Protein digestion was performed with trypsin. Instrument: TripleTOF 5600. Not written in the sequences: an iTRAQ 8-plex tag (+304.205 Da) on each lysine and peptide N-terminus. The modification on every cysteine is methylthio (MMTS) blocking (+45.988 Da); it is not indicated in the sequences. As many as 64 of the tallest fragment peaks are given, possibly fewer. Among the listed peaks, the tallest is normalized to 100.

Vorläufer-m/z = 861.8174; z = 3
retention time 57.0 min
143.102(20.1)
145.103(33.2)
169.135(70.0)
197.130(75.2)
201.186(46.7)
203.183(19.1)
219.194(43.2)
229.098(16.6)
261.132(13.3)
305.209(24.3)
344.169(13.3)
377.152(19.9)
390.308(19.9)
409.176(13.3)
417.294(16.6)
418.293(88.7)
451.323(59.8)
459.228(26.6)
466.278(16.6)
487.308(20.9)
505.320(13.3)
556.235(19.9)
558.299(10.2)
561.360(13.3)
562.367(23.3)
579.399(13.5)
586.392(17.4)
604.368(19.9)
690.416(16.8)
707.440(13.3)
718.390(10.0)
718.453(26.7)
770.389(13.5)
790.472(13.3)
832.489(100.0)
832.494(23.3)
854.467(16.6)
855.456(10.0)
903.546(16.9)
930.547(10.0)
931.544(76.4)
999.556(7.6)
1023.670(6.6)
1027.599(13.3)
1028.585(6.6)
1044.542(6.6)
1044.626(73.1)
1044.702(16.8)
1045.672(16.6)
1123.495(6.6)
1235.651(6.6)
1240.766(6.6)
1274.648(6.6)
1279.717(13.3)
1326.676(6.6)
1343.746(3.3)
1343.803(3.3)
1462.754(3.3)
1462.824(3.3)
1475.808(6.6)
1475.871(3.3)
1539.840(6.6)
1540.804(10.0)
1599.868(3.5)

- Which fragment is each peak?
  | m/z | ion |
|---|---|
| 832.489 | b5 |
| 418.293 | b1 |
| 931.544 | b6 |
| 197.130 | internal PV |
| 1044.626 | b7 |
| 169.135 | internal PV-CO |
| 451.323 | y1 |
| 718.453 | b4 |
| 459.228 | internal PVFD |
| 390.308 | a1 |
| 586.392 | b3-H2O |
| 690.416 | y3-NH3 |
| 854.467 | y4 |
| 505.320 | b2 |
| 707.440 | y3 |
| 790.472 | y4-CH4SO |
| 1027.599 | b7-NH3 |
| 1240.766 | b9 |
| 1326.676 | y8-NH3 |
| 1539.840 | y10 |
| 1599.868 | b12-NH3 |

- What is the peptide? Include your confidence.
  ISVNNVLPVFDNLM(+15.99)QQK - 99%

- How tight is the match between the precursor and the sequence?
  The calculated m/z is 861.8190, so the error is -1.9 ppm.

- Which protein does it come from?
  Cathepsin D (CTSD, P07339), residues 206 to 222.

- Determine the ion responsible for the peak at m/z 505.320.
  mz=505.320; ion=b2; description=the first 2 residues (IS), charge 1+